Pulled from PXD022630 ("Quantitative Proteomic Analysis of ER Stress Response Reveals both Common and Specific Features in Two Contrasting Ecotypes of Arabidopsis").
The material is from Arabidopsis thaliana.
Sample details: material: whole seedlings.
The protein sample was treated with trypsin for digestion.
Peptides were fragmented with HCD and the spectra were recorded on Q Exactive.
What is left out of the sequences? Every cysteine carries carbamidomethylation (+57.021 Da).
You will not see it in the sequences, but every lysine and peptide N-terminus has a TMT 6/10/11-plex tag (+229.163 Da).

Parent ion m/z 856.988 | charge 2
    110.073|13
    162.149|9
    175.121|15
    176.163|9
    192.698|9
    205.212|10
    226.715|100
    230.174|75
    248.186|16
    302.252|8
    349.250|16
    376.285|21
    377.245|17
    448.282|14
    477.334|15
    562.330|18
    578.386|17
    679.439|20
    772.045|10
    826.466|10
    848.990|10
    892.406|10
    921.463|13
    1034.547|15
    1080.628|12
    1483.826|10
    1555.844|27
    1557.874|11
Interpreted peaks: {"y(1)": 376.285, "y(2)": 477.334, "y(3)": 578.386, "y(4)": 679.439, "y(8)": 1080.628, "b(1)": 377.245, "b(2)": 448.282, "b(3)": 562.330, "b(7)": 921.463, "b(8)": 1034.547, "a(1)": 349.250, "intact tag": 230.174}
Proposed sequence: FANACGAITTTK (confident, 99%)
Formula: C69[13C]8H127N17[15N]2O22S | Explained intensity: 48% | Bonds covered: 9 of 11 | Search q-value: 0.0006 | Neutral mass: 1711.961 Da | Order taken from the database: C5-A7